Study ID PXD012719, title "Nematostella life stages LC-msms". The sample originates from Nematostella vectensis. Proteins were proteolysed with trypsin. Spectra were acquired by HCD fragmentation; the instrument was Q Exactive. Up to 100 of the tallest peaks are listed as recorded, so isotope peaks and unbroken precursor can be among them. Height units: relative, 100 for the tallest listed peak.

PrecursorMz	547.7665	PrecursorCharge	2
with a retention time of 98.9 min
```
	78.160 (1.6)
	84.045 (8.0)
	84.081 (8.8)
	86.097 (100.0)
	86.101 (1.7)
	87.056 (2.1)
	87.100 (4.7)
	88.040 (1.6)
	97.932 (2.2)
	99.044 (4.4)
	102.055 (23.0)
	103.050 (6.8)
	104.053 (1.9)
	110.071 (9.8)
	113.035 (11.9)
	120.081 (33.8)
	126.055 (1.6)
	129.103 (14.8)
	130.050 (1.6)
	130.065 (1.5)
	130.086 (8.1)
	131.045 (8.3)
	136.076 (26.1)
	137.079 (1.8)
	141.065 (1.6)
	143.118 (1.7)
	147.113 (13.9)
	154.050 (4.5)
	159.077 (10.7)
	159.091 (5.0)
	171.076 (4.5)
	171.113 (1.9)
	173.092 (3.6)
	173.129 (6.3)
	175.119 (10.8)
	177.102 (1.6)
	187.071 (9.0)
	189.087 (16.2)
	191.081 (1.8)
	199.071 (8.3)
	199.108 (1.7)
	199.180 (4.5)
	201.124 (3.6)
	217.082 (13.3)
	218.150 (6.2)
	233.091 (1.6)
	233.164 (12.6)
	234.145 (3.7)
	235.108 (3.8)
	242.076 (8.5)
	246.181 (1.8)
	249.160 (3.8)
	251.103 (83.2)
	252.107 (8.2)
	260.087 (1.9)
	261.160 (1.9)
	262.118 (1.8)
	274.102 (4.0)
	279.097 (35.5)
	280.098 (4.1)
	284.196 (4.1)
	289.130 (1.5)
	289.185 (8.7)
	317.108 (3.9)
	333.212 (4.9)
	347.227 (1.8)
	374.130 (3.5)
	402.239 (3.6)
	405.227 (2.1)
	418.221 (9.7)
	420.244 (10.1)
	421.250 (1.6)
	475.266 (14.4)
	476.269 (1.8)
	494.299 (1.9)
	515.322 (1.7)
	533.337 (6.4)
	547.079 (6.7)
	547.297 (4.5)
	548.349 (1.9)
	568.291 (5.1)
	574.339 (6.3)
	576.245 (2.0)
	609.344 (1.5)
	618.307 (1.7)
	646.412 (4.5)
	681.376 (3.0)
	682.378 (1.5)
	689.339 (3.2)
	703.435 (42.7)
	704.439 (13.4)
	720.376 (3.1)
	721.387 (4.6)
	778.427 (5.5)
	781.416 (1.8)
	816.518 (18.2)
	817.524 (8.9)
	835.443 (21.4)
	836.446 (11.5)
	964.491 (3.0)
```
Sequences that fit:
#1 [Carbamyl]-SEGGFVWAAK (confidence 0.90)
Modifications: carbamylation on the N-terminus
Chemical formula: C50H71N13O15
Calculated monoisotopic mass: 1093.5193 Da
Error: -0.7 ppm
Backbone bonds with an ion: 9 of 9
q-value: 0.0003
Order not shown by the fragments: none
Assigned peaks: immonium E-H2O at 84.045, immonium K-NH3 at 84.081, immonium E at 102.055, a1+ at 103.050, immonium F at 120.081, y1-H2O+ at 129.103, y1-NH3+ at 130.086, b1+ at 131.045, y1+ at 147.113, immonium W at 159.091, y2-NH3+ at 201.124, y2+ at 218.150, b2-H2O+ at 242.076, b2+ at 260.087, int. GGF at 262.118, y3+ at 289.185, b3+ at 317.108, b4+ at 374.130, y8++ at 418.221, y4+ at 475.266, y4+ 13C at 476.269, y5+ at 574.339, y7+ at 778.427, y8+ at 835.443, y8+ 13C at 836.446, y9+ at 964.491